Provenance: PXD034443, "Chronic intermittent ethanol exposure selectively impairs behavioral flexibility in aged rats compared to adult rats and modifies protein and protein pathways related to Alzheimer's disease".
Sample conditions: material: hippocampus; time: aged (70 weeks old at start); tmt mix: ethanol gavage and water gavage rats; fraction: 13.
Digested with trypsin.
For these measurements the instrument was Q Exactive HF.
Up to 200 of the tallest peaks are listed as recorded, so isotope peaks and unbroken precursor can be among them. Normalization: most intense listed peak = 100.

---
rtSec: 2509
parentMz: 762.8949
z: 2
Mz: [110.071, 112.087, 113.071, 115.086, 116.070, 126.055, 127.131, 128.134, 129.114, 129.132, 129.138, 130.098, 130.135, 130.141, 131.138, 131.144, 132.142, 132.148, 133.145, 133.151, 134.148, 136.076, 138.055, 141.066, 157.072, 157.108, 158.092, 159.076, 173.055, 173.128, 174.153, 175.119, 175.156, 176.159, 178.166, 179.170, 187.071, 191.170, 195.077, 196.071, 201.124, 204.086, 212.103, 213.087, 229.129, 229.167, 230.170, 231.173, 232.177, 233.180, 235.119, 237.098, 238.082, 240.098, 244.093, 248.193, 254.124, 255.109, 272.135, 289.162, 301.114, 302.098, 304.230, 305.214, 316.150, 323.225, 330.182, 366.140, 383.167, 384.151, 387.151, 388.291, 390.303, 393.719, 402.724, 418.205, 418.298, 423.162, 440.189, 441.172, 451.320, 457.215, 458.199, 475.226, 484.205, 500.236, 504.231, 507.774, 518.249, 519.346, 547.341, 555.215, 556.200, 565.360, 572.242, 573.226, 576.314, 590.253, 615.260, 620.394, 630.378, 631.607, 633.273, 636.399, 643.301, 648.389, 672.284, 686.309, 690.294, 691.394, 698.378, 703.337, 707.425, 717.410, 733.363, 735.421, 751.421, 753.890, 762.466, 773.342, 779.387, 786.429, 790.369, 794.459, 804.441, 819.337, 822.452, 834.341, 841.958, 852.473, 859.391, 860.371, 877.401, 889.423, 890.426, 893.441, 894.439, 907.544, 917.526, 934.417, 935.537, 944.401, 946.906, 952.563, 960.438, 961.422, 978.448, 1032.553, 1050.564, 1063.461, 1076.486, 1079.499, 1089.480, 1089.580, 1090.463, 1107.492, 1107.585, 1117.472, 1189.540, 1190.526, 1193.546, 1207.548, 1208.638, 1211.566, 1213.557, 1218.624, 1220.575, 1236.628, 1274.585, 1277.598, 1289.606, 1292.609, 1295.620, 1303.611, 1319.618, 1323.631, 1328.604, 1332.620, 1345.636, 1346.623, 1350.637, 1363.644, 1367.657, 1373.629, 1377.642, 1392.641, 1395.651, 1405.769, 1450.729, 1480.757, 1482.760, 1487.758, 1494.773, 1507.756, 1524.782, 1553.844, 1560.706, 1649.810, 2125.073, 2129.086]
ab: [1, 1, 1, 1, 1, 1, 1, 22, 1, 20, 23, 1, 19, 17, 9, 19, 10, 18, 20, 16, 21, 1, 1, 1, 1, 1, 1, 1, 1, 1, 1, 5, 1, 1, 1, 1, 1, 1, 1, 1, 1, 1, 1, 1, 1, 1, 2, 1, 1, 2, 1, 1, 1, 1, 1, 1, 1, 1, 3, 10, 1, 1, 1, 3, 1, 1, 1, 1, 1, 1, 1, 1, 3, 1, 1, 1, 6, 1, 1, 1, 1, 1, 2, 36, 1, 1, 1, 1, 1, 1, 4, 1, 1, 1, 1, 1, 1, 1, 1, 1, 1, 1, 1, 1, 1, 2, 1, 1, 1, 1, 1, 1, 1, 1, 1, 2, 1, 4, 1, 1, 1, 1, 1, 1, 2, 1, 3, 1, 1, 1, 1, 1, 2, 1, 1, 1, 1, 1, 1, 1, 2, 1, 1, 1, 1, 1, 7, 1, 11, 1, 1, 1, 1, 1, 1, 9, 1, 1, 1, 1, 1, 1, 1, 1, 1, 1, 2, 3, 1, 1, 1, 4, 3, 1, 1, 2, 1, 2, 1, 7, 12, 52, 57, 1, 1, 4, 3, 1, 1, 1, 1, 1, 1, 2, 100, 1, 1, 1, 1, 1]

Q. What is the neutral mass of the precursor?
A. 1523.775 Da; that is (m/z − 1.00728) times 2.

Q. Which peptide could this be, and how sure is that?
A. [TMTpro]-IETSSLDGENR
Est. probability: 99%

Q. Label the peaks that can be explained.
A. 1524.782: precursor; 475.226: y4; 129.138: reporter; 128.134: reporter; 134.148: reporter; 133.145: reporter; 129.132: reporter; 130.135: reporter; 131.144: reporter; 132.148: reporter; 130.141: reporter; 133.151: reporter; 1050.564: b7; 132.142: reporter; 289.162: y2; 131.138: reporter; 1107.492: y10; 978.448: y9; 418.298: b1; 175.119: y1; 547.341: b2; 753.890: precursor-H2O++; 822.452: b5; 1236.628: b9; 272.135: y2-NH3; 390.303: a1; 305.214: cleaved tag; 877.401: y8; 735.421: b4; 804.441: b5-H2O; 648.389: b3; 935.537: b6; 458.199: y4-NH3; 590.253: y5; 790.369: y7; 1107.585: b8; 1089.480: y10-H2O; 917.526: b6-H2O; 158.092: y1-NH3; 573.226: y5-NH3; 112.087: immonium R-NH3; 1208.638: a9; 717.410: b4-H2O; 703.337: y6; 1032.553: b7-H2O; 519.346: a2; 960.438: y9-H2O; 907.544: a6; 794.459: a5; 302.098: DGE internal; 961.422: y9-NH3; 707.425: a4; 457.215: y4-H2O; 157.108: y1-H2O; 620.394: a3; 773.342: y7-NH3; 1090.463: y10-NH3; 127.131: reporter; 686.309: y6-NH3; 1218.624: b9-H2O; 630.378: b3-H2O; 316.150: SLD internal; 129.114: immonium R; 418.205: y3; 572.242: y5-H2O; 860.371: y8-NH3; 301.114: GEN internal; 859.391: y8-H2O; 1089.580: b8-H2O

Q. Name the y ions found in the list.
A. y1, y2, y3, y4, y5, y6, y7, y8, y9 and y10.